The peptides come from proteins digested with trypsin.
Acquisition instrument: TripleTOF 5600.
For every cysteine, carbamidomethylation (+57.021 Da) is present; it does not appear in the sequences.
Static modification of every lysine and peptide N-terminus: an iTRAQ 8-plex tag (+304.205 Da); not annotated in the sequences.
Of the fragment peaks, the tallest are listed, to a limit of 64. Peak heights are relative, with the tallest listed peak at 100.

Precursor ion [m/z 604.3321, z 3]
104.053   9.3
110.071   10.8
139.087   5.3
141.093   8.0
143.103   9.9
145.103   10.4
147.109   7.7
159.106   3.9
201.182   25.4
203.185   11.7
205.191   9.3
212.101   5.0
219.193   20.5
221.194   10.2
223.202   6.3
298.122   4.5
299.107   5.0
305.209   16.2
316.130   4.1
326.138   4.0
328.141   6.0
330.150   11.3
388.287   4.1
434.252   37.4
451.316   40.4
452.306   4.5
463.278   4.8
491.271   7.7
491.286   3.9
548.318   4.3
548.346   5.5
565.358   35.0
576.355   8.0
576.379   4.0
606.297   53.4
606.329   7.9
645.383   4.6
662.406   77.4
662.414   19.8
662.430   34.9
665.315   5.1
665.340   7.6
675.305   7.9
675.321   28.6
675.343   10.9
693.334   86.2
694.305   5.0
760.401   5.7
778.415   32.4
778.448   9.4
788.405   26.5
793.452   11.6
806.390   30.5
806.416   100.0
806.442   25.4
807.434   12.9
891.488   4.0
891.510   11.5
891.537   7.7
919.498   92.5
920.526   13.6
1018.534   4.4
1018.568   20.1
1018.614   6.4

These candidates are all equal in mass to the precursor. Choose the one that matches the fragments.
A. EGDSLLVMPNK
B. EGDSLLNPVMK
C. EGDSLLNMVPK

A
Counting the matched b and y ions gives 11 for A, 7 for B and 7 for C.

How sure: 0.99
Ions assigned: 104.053 M immonium; 212.101 int. PN; 305.209 cleaved tag; 434.252 b1; 451.316 y1; 463.278 a2; 491.271 b2; 565.358 y2; 606.297 b3; 645.383 y3-NH3; 662.414 y3; 665.340 a4; 675.321 b4-H2O; 693.334 b4; 778.415 a5; 788.405 b5-H2O; 793.452 y4; 806.416 b5; 891.510 a6; 919.498 b6; 1018.568 b7